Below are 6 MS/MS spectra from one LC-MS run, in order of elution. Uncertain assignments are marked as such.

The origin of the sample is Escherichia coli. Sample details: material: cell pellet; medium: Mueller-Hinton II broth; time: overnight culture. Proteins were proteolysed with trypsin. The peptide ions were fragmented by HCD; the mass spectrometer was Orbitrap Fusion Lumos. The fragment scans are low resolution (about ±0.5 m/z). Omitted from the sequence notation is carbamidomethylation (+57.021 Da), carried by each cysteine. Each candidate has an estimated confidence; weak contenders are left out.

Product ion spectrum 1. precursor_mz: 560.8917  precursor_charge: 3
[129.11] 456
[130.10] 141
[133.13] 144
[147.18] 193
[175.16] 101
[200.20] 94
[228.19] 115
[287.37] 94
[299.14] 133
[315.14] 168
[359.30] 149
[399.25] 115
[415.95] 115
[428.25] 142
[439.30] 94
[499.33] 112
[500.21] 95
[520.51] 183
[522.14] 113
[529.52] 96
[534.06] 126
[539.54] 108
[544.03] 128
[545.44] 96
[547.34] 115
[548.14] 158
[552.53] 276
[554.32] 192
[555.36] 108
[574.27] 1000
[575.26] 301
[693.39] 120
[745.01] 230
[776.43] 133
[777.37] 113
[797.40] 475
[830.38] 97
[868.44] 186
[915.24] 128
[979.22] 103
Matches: {"KDGCM(+15.99)HCSDPGCLK": "fairly confident"}
Modified residues: oxidation on M5 | Calculated monoisotopic mass: 1679.6524 Da | Protein's organism: Escherichia coli | Stretches of unproven order: K1-C7, S8-D9, P10-L13
Fragment matches: y5 = 574.27; y1-H2O = 129.11; y5 isotope = 575.26; y1 = 147.18; b9++ = 554.32; y7 = 776.43; b9-H2O++ = 545.44

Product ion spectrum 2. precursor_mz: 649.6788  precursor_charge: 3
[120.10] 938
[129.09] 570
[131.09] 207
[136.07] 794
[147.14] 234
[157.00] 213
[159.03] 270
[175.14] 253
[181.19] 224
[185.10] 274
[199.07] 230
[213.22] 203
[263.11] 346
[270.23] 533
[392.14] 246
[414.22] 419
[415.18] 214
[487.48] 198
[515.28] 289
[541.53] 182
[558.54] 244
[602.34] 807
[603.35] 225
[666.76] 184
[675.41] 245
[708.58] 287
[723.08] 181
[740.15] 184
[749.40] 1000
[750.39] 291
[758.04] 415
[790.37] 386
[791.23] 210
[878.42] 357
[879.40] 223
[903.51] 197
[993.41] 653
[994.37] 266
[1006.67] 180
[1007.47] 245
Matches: {"GVLVVM(+15.99)NDTVLDGRDVTK": "fairly confident"}
Modified residues: oxidation on M6 | Calculated monoisotopic mass: 1946.0143 Da | Protein's organism: Escherichia coli | Stretches of unproven order: G1-V2, V4-M6, N7-V10, G13-T17
Fragment matches: a2 or y1-H2O = 129.09; b3 = 270.23; y7 = 790.37; y6 = 675.41; y1 = 147.14; b2 = 157.00; y7 isotope = 791.23; y8 = 903.51; y12++ = 666.76

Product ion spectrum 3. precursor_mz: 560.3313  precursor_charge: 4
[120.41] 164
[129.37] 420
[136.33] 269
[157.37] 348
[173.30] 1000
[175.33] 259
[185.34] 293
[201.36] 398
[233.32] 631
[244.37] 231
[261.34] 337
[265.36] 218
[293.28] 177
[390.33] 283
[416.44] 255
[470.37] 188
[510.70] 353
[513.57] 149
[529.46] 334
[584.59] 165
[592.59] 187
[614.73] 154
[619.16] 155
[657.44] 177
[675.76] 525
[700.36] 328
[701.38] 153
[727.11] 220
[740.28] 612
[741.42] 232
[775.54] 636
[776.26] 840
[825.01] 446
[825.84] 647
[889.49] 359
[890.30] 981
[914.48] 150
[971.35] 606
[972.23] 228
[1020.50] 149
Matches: {"TVPYEVAEIRPQVGGIIIKR": "confident"}
Modified residues: none | Calculated monoisotopic mass: 2237.2896 Da | Protein's organism: Escherichia coli | Stretches of unproven order: T1-V2, Y4-E5, R10-I16, I18-K19
Fragment matches: a2 = 173.30; y14++ = 775.54; y13++ = 740.28; y17++ = 971.35; y12++ = 675.76; y15++ = 825.01; b2 = 201.36; b8 or y16++ = 889.49; y1-H2O = 157.37; y4 = 529.46; imm(Y) = 136.33; y1 = 175.33; y3 = 416.44; y4++ = 265.36; y11++ = 619.16

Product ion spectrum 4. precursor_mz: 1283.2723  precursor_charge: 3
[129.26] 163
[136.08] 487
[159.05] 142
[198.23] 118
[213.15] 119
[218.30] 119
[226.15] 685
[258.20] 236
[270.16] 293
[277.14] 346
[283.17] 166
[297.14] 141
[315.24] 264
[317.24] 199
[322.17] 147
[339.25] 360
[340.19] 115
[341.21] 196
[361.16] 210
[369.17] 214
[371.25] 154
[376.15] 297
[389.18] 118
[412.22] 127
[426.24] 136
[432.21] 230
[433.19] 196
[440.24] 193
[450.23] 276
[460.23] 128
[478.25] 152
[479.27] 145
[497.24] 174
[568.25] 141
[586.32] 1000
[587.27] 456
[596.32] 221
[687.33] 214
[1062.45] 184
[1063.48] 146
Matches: {"TGVGYPQLSAVIECADAAHGLGGM(+15.99)IVSDGGCTTPGDVAK": "fairly confident"}
Modified residues: oxidation on M24 | Calculated monoisotopic mass: 3846.7863 Da | Protein's organism: Escherichia coli | Stretches of unproven order: T1-G2, P6-D28, G29-T32, P34-G35, A38-K39
Fragment matches: y6 = 586.32; imm(Y) = 136.08; y6 isotope = 587.27; a5 = 450.23; b4 = 315.24; b3 = 258.20; y4 = 432.21; y7 = 687.33; y3 = 317.24; y11 = 1062.45; b5 = 478.25; y11 isotope = 1063.48; b2 = 159.05; y6-H2O = 568.25; b4-H2O = 297.14; b5-H2O = 460.23; y2 = 218.30

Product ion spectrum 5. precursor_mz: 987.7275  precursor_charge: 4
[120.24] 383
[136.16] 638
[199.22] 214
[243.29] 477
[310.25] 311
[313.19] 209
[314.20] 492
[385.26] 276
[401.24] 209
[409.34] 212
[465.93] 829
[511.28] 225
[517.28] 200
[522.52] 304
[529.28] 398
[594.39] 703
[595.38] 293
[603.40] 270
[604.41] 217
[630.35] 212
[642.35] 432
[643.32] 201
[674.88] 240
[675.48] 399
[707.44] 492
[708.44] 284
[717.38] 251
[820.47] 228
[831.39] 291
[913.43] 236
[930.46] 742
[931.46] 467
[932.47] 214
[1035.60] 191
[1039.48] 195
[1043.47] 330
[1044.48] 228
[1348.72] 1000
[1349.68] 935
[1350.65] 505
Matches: {"NQAAAM(+15.99)GGNVIYGISSPSQGM(+15.99)LSSFVPTDSQIIGQVYK": "fairly confident"}
Modified residues: oxidation on M6 and oxidation on M21 | Calculated monoisotopic mass: 3946.9081 Da | Protein's organism: Escherichia coli | Stretches of unproven order: N1-Q2, A5-M6, Y12-V26, P27-D29, S30-Q31, G34-Q35, Y37-K38
Fragment matches: y12 = 1348.72; y12 isotope = 1349.68; b10 = 930.46; y5 = 594.39; imm(Y) = 136.16; b3 = 314.20; y6 = 707.44; b2 = 243.29; b10 isotope = 931.46; b7-H2O = 642.35; imm(F) = 120.24; b11 or y19++ = 1043.47; y2 = 310.25; b11++ = 522.52; y5 isotope = 595.38; b9 = 831.39; y6 isotope = 708.44; b4 = 385.26; b6 = 603.40; b8 = 717.38; y12++ = 674.88; b10-NH3 = 913.43; y7 = 820.47; y3 = 409.34; y9 = 1035.60

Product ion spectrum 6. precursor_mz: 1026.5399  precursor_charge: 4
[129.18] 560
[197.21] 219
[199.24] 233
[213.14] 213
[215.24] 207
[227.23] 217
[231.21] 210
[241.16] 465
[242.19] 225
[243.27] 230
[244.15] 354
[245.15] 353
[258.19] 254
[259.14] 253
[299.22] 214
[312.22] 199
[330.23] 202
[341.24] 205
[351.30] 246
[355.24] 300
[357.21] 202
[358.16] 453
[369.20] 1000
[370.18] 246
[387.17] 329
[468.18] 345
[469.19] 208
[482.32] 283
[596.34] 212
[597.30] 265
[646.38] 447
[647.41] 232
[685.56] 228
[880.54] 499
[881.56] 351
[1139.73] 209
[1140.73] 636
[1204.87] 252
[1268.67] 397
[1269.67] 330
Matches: {"EEQLDELLNAVDITLKPEQIAELETPYKPHPVVGFK": "tentative"}
Fragment matches: b3-H2O = 369.20; y1-H2O = 129.18; y8 = 880.54; b2-H2O = 241.16; y6 = 646.38; y11 = 1268.67; y8 isotope = 881.56; y11 isotope = 1269.67; b3 = 387.17; b4-H2O = 482.32; b5-H2O = 597.30; y3 = 351.30; y6 isotope = 647.41; y12++ or b12++ = 685.56; a2 = 231.21